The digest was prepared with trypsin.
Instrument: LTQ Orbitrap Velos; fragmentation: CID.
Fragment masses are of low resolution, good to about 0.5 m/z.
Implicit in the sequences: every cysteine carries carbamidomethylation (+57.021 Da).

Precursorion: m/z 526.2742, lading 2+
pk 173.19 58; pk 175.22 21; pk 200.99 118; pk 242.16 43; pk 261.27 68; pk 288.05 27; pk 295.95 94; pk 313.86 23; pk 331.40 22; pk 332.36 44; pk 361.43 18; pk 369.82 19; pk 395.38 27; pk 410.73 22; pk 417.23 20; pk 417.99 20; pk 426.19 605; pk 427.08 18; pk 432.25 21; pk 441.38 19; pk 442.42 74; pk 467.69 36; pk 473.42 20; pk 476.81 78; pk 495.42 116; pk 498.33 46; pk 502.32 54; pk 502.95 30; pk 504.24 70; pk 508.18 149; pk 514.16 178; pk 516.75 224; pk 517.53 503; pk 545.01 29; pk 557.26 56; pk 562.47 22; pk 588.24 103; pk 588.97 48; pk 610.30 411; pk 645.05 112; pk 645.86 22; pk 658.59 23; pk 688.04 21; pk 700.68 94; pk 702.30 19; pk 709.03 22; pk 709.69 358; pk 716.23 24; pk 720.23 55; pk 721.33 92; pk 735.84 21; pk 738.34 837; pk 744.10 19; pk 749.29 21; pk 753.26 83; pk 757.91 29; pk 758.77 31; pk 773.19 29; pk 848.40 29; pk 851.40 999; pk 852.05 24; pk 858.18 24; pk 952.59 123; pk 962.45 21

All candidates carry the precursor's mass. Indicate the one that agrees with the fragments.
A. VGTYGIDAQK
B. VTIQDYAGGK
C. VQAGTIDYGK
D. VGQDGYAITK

(B)
In terms of matched b and y ions, the counts are 3 for A, 16 for B, 4 for C and 4 for D.

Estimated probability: 99%
Annotation: [(173.19, "a2"), (200.99, "b2"), (261.27, "y3"), (332.36, "y4"), (426.19, "y8++"), (442.42, "b4"), (476.81, "y9++"), (495.42, "y5"), (517.53, "precursor-H2O++"), (557.26, "b5"), (610.30, "y6"), (702.30, "b6-H2O"), (721.33, "y7-NH3"), (738.34, "y7"), (848.40, "b8"), (851.40, "y8"), (952.59, "y9")]